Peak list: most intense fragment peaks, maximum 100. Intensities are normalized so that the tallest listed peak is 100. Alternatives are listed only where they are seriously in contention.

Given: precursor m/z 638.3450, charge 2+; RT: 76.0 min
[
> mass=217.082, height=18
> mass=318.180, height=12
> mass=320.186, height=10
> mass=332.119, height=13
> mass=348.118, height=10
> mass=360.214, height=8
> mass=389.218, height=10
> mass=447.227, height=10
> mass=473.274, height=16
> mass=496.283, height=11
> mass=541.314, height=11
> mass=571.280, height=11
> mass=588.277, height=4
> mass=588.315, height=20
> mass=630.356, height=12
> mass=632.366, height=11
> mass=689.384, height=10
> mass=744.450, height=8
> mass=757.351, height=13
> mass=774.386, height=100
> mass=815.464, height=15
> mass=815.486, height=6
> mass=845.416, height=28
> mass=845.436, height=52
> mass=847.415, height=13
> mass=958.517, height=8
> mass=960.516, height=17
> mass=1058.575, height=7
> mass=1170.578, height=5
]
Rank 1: AFVLAWDLANR
Match probability: 99%
Modifications: none; Calculated mass: 1274.6772 Da; Mass error: -1.3 ppm; Matched intensity: 49%; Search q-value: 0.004; Neutral mass: 1274.675 Da
Annotated peaks: b3 = 318.180, y4 = 473.274, y5-NH3 = 571.280, y5 = 588.315, y6-NH3 = 757.351, y6 = 774.386, y7 = 845.436, y8 = 958.517

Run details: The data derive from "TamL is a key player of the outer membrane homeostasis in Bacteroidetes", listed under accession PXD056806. Source organism: Flavobacterium johnsoniae. The sample: medium: CYE medium. Digestion of the proteins employed trypsin. Source instrument: timsTOF Pro.